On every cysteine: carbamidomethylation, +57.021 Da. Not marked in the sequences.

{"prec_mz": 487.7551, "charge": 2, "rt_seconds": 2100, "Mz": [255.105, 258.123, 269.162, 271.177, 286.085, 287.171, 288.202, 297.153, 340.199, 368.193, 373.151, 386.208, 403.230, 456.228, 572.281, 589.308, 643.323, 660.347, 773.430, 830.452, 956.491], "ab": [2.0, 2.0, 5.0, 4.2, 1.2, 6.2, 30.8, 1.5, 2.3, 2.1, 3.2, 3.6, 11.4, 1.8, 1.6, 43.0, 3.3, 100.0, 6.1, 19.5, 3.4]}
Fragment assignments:
* 288.20 = y2
* 403.23 = y3
* 589.31 = y4
* 660.35 = y5
* 773.43 = y6
* 830.45 = y7
* 572.28 = b6
* 271.18 = y2-NH3
* 643.32 = y5-NH3
* 297.15 = b4-H2O
* 368.19 = b5-H2O
* 258.12 = internal AW
* 373.15 = internal AWD
Sequence: GSGIAWDLR - firm, 99%
Theoretical neutral mass: 973.4981 Da
Precursor mass error: -2.5 ppm
Share of listed intensity explained: 90%
Cleavages seen: 6 of 8
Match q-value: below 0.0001
Protein match: NADH-quinone oxidoreductase subunit D (nuoD, Q9A6X4)
Protein positions: 228-236
Measured neutral mass: 973.496 Da

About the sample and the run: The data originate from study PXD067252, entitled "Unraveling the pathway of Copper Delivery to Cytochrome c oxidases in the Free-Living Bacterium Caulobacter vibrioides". The sample derives from Caulobacter vibrioides NA1000. Recorded for this sample: strain: NA1000; material: whole cells. The digest was prepared with trypsin. Recorded on timsTOF Pro.